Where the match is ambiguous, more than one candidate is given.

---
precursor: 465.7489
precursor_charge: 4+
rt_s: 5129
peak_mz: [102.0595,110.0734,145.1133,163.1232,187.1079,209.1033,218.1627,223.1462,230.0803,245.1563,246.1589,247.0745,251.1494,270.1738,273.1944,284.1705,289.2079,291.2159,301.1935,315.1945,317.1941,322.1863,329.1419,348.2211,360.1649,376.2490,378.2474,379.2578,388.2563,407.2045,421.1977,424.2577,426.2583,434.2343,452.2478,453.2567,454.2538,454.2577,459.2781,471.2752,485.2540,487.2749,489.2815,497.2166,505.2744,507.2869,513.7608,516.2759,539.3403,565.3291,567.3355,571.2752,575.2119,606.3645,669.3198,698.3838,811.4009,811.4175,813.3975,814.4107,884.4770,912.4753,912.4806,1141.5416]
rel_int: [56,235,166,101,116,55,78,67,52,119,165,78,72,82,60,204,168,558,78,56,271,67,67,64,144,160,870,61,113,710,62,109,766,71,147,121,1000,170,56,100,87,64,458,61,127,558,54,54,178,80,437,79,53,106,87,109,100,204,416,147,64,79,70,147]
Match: (itraq4)-TAHLMDVGGDLVESK(itraq4)
Certainty: 99%
Other possibilities: none in contention
Modifications: an iTRAQ 4-plex tag on the N-terminus and an iTRAQ 4-plex tag on K15
Elemental formula: C74[13C]6H134N20[15N]2O26S
Calculated mass: 1858.9702 Da
Matched intensity: 69%
Cleavages seen: 14 of 14
Species: Acidithiobacillus ferrooxidans
Observed mass: 1858.966 Da
Order not shown by the fragments: none
Ion assignments:
mz,ion
291.2159,y1
378.2474,y2
507.2869,y3
606.3645,y4
246.1589,b1
317.1941,b2
454.2538,b3
567.3355,b4
284.1705,b4^2
698.3838,b5
813.3975,b6
407.2045,b6^2
912.4753,b7
485.2540,b8^2
513.7608,b9^2
1141.5416,b10
571.2752,b10^2
489.2815,y3-H2O
218.1627,a1
426.2583,a3
539.3403,a4
884.4770,a7
209.1033,internal AH
247.0745,internal MD
251.1494,internal HL
322.1863,internal AHL
497.2166,internal HLMD
110.0734,Imm-H

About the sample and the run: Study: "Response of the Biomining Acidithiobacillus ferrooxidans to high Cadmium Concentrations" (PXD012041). The origin of the sample is Acidithiobacillus ferrooxidans ATCC 53993. Sample details: strain: ATCC 53993; material: cells; itraq mix: control (114), adapted to 100 mM CdSO4 (115), 60 min shock in 75 mM CdSO4 (116). Cleaved with trypsin. Run on TripleTOF 5600.